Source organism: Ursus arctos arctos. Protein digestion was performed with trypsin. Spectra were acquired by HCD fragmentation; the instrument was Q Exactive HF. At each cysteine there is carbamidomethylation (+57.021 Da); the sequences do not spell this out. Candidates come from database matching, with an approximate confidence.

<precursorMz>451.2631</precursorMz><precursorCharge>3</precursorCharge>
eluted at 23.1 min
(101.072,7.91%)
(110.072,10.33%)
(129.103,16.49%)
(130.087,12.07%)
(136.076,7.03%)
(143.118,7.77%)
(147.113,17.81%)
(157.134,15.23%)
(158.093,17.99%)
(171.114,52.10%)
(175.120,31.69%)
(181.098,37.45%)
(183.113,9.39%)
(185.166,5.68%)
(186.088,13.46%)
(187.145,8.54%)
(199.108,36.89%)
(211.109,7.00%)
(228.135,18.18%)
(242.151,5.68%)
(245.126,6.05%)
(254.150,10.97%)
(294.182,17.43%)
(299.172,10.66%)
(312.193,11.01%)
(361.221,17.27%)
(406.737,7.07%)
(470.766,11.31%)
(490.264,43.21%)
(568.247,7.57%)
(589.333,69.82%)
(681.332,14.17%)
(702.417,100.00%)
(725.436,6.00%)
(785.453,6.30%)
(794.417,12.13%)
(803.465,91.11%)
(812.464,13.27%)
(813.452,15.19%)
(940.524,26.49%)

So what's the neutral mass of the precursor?
Subtract 1.00728 from the m/z and multiply the result by 3: 1350.767 Da.

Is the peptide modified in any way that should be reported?
No, there is none to report.

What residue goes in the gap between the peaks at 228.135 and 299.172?
The gap is 71.037, which matches alanine (A), residue mass 71.037.

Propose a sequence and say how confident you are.
INALGASSHQLIK
Estimated confidence: confident

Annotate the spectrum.
147.113,y1
187.145,y3++
725.436,y6
812.464,y7
406.737,y7++
940.524,y9
470.766,y9++
228.135,b2
299.172,b3
129.103,y1-H2O
130.087,y1-NH3
211.109,b2-NH3
101.072,imm(Q)
110.072,imm(H)

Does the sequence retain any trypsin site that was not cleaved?
No missed cleavages.

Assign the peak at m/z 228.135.
m/z: 228.135 | Ion: b2 | Description: the first 2 residues (IN), charge 1+